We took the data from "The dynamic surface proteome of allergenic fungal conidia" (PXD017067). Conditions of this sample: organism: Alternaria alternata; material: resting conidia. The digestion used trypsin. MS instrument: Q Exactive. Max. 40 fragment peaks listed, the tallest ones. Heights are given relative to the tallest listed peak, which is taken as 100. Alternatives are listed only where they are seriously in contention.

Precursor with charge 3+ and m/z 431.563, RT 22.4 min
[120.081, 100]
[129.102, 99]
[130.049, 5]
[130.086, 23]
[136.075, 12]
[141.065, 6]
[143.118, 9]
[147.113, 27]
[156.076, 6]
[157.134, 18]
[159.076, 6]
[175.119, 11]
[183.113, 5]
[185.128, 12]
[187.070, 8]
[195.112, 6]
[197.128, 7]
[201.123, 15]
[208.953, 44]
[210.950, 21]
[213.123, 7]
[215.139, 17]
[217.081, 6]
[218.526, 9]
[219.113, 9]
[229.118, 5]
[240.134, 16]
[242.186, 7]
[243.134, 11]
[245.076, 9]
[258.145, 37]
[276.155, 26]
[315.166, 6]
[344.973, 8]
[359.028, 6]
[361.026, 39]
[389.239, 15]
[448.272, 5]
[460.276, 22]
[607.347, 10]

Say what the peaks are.
147.113 (y1 +K) | 276.155 (y2 +E) | 389.239 (y3 +I) | 460.276 (y4 +A) | 607.347 (y5 +F) | 242.186 (b2 +LK) | 129.102 (y1-H2O) | 130.086 (y1-NH3) | 258.145 (y2-H2O) | 315.166 (internal KAD) | 120.081 (immonium F)

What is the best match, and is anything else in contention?
1. LKADEEFAIEK [99%]

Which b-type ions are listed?
b2.

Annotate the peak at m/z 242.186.
m/z 242.186 is identified as b2, representing the first 2 residues (LK), charge 1+.

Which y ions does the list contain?
y1, y2, y3, y4 and y5.